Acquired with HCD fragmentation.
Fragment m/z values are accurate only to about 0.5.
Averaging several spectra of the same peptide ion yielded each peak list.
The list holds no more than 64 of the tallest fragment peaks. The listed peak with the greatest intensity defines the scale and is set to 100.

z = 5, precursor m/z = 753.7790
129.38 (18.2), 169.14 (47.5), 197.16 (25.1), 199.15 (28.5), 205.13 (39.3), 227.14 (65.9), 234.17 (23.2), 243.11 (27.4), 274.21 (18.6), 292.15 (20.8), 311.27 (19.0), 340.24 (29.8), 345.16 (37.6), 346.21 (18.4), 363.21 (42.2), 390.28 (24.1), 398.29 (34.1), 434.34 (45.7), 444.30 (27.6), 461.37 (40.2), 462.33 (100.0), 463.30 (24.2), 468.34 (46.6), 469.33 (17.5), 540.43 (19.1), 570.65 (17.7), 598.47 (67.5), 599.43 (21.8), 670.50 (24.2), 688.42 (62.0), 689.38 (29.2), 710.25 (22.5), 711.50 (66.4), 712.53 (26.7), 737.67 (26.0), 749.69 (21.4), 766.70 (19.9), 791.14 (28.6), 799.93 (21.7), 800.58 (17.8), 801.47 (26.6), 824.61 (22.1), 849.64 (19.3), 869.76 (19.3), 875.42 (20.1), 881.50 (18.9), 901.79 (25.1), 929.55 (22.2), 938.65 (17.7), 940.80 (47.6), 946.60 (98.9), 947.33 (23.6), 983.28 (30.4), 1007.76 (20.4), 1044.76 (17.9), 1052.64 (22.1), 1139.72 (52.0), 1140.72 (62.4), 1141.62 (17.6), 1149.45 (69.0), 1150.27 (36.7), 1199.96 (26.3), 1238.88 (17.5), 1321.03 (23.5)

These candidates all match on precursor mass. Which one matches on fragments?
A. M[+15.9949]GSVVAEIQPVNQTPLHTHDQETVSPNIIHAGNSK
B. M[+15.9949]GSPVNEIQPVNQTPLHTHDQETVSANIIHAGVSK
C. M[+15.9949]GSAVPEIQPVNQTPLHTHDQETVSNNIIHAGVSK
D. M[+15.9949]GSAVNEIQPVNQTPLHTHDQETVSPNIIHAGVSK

C = M[+15.9949]GSAVPEIQPVNQTPLHTHDQETVSNNIIHAGVSK. Matched b and y ions by option: 9 for A, 12 for B, 26 for C and 19 for D.

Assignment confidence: 0.99
Assignments:
ion	m/z
y2+	234.17
y4+	390.28
y5+	461.37
y6+	598.47
y7+	711.50
y8+	824.61
y9+	938.65
y10+	1052.64
y11+	1139.72
y11++	570.65
y12+	1238.88
y22++	1199.96
y24++	1321.03
y26+++	946.60
b2+	205.13
b3+	292.15
b4+	363.21
b5+	462.33
b7+	688.42
b8+	801.47
b9+	929.55
b3-H2O+	274.21
a5+	434.34
b5-H2O+ or y5-NH3+	444.30
y13++ or b7-H2O+	670.50
y21+++ or b21+++	766.70
y21++ or b21++	1149.45
b5+ iso1	463.30
y6+ iso1	599.43
b7+ iso1	689.38
y7+ iso1	712.53